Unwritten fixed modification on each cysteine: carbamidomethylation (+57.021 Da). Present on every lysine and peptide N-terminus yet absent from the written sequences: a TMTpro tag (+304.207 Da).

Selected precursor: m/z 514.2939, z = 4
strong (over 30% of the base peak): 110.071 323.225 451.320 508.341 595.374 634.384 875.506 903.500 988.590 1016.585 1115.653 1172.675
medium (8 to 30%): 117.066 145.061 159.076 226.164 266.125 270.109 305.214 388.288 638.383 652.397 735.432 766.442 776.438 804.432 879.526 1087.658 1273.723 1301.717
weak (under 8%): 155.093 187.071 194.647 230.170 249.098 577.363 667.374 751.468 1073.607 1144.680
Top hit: HQSFVLVGETGSGK (99%)
Calculated monoisotopic mass: 2053.1453 Da | Share of listed intensity explained: 86% | Neutral mass: 2053.146 Da
Peaks accounted for: [(451.32, "y1"), (226.16, "y1 2+"), (508.34, "y2"), (595.37, "y3"), (652.40, "y4"), (804.43, "b4"), (903.50, "b5"), (1016.59, "b6"), (1115.65, "b7"), (1172.68, "b8"), (1301.72, "b9"), (577.36, "y3-H2O"), (634.38, "y4-H2O"), (735.43, "y5-H2O"), (776.44, "a4"), (875.51, "a5"), (988.59, "a6"), (1087.66, "a7"), (1144.68, "a8"), (1273.72, "a9"), (117.07, "int. GS-CO"), (145.06, "int. GS"), (159.08, "int. TG"), (187.07, "int. GE"), (110.07, "immonium H"), (305.21, "whole tag")]

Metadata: This one is from Rattus norvegicus. Conditions of this sample: material: hippocampus; time: young adult (8 weeks old at start); tmt mix: ethanol gavage and water gavage rats; fraction: 9. enzyme=trypsin. Note that the instrument was Q Exactive HF.